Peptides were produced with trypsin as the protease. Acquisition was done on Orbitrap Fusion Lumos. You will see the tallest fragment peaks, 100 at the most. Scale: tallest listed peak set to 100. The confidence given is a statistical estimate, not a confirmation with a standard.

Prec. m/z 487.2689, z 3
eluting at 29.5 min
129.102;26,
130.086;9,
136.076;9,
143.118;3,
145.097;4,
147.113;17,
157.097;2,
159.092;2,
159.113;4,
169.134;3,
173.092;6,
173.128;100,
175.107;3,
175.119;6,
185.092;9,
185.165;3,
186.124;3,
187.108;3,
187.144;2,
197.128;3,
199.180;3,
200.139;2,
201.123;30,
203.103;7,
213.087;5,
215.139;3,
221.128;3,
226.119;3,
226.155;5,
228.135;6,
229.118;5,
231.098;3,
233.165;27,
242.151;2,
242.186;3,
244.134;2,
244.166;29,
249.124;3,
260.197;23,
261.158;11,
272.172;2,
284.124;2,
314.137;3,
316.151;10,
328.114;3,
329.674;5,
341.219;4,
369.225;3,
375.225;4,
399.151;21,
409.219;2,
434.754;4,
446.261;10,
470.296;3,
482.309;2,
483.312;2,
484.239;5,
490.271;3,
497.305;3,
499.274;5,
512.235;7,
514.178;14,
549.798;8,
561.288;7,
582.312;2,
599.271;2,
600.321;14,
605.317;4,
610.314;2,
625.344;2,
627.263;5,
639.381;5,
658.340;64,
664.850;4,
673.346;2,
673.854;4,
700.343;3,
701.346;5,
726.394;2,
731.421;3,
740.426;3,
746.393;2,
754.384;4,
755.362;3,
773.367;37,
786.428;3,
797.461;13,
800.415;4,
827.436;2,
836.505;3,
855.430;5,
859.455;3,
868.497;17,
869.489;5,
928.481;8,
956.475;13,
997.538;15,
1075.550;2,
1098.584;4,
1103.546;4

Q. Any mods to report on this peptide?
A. No, nothing to report.

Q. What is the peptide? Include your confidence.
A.
- LFTTEAGSRPGVPK (confident)

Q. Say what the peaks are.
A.
mz,ion
147.11,y1
244.17,y2
497.31,y5
797.46,y8
868.50,y9
434.75,y9++
997.54,y10
499.27,y10++
1098.58,y11
549.80,y11++
600.32,y12++
673.85,y13++
261.16,b2
129.10,y1-H2O
130.09,y1-NH3
226.16,y2-H2O
490.27,y10-H2O++
664.85,y13-H2O++
233.17,a2

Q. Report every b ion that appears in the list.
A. b2.

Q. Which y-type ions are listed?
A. y1, y2, y5, y8, y9, y10, y11, y12 and y13.

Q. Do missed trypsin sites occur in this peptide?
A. No site was missed.

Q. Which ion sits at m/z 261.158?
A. Identity of m/z 261.158: b2 - the first 2 residues (LF), charge 1+.